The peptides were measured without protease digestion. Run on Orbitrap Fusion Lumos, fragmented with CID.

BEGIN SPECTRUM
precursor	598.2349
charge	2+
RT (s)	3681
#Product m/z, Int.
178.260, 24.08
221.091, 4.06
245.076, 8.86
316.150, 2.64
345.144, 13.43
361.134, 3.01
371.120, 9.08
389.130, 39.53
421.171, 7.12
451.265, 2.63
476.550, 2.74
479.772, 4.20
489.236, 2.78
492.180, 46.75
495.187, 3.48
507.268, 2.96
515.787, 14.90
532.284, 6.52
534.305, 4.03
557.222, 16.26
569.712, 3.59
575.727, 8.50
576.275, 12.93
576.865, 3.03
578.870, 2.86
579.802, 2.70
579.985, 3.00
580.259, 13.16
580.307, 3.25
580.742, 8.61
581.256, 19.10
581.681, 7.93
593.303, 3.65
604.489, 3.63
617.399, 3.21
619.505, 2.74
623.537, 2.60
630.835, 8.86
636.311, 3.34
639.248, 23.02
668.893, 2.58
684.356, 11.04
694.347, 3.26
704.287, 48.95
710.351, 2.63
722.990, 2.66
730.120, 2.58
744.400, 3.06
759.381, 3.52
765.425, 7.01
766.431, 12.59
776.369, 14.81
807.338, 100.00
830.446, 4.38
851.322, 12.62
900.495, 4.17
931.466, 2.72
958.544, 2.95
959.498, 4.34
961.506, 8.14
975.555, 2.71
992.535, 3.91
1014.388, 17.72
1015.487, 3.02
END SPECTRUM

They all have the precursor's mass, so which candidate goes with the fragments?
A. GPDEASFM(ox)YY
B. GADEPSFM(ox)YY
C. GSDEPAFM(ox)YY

Which one? C, GSDEPAFM(ox)YY.

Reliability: secure, 99%
Peak identities:
807.338 y6
704.287 b7
492.180 y3
389.130 b4
639.248 y4
1014.388 b9
557.222 b6
345.144 y2
851.322 b8
371.120 b4-18
245.076 int. DE
361.134 a4